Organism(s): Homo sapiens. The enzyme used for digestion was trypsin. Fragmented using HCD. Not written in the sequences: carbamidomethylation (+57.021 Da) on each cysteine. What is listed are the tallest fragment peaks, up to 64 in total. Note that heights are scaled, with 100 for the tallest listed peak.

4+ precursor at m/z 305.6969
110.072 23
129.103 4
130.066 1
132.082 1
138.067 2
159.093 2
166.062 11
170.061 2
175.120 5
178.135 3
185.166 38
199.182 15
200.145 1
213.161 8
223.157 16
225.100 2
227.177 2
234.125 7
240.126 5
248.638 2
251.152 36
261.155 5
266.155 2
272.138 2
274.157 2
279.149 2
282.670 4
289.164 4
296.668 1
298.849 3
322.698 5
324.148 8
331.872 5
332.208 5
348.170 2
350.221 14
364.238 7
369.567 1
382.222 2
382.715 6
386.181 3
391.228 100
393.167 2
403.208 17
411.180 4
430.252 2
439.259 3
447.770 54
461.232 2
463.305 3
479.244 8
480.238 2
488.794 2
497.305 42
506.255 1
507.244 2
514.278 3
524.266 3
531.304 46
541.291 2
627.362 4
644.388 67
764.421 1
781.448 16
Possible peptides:
#1 LIVIHLKNNR, 99%
PTMs: none | Elemental formula: C55H98N18O13 | Calculated mass: 1218.7561 Da | Explained intensity: 86% | Protein: F-box only protein 15 (FBXO15, Q8NCQ5) | Neutral mass: 1218.758 Da | Stretches of unproven order: none
Peak annotations: immonium H (110.072), y_1 (175.120), int(IV-CO) (185.166), a_2 (199.182), int(IV) (213.161), int(IH-CO) (223.157), b_2 (227.177), int(IH) (251.152), y_6³⁺ (261.155), y_4²⁺ (266.155), y_2-NH3 (272.138), y_2 (289.164), y_7³⁺ (298.849), y_5²⁺ (322.698), y_8³⁺ (331.872), y_8³⁺ 13C (332.208), int(VIH) (350.221), int(IHL) (364.238), y_9³⁺ (369.567), y_6-NH3²⁺ (382.715), y_3-NH3 (386.181), y_6²⁺ (391.228), y_3 (403.208), y_7-NH3²⁺ (439.259), y_7²⁺ (447.770), int(IVIH) (463.305), y_8-NH3²⁺ (488.794), y_8²⁺ (497.305), y_4-NH3 (514.278), y_4 (531.304), y_5-NH3 (627.362), y_5 (644.388), y_6-NH3 (764.421), y_6 (781.448)